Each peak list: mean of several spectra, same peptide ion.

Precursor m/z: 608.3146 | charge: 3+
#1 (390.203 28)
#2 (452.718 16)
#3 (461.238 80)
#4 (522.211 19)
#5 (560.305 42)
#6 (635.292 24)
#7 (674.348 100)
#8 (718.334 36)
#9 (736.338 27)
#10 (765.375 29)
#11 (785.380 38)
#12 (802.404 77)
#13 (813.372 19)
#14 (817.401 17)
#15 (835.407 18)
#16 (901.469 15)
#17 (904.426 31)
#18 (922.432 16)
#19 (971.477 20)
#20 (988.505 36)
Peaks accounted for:
y3: 390.203
y4: 461.238
y5: 560.305
y6: 674.348
y7: 802.404
y8: 901.469
y9: 988.505
b5: 522.211
b6: 635.292
b7: 736.338
b8: 835.407
b9: 922.432
y7-NH3: 785.380
y9-NH3: 971.477
b7-H2O: 718.334
b8-H2O: 817.401
b9-H2O: 904.426
Assignment: YGVSDITVSVQNVASQR [confident, 99%]
Mods: none
Monoisotopic mass: 1821.9221 Da
Backbone bonds with an ion: 10 of 16
Order not fixed by the main ion series: Y1-D5, S15-R17

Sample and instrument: Sampled organism(s): Zea mays. These are CID spectra.